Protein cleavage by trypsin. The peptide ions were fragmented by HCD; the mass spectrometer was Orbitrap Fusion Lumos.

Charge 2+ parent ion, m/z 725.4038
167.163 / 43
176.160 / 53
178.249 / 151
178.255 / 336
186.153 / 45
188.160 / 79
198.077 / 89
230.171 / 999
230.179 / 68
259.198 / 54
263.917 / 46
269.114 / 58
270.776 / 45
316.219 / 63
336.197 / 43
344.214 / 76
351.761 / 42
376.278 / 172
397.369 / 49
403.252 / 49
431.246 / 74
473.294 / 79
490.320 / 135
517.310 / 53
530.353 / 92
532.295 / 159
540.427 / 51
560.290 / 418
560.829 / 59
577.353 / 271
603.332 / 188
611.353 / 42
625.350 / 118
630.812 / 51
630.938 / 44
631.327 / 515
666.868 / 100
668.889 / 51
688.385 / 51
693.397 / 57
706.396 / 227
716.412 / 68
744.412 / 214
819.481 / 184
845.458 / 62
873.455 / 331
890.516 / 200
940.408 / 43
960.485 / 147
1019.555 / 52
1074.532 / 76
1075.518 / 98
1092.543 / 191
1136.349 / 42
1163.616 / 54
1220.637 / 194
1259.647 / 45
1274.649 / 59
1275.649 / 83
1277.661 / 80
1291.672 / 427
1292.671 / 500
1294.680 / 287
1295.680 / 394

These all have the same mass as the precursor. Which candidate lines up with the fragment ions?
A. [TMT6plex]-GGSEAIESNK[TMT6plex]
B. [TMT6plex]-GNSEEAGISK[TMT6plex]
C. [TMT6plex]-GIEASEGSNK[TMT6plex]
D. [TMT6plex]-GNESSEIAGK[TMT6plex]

A, peptide [TMT6plex]-GGSEAIESNK[TMT6plex].

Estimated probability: 99%
Ions assigned:
376.28,y(1)+
490.32,y(2)+
577.35,y(3)+
706.40,y(4)+
819.48,y(5)+
890.52,y(6)+
1019.56,y(7)+
1163.62,y(9)+
344.21,b(2)+
431.25,b(3)+
560.29,b(4)+
631.33,b(5)+
744.41,b(6)+
873.46,b(7)+
960.49,b(8)+
1074.53,b(9)+
473.29,y(2)-NH3+
688.39,y(4)-H2O+
259.20,a(1)+
316.22,a(2)+
403.25,a(3)+
532.30,a(4)+
603.33,a(5)+
716.41,a(6)+
845.46,a(7)+
230.17,intact tag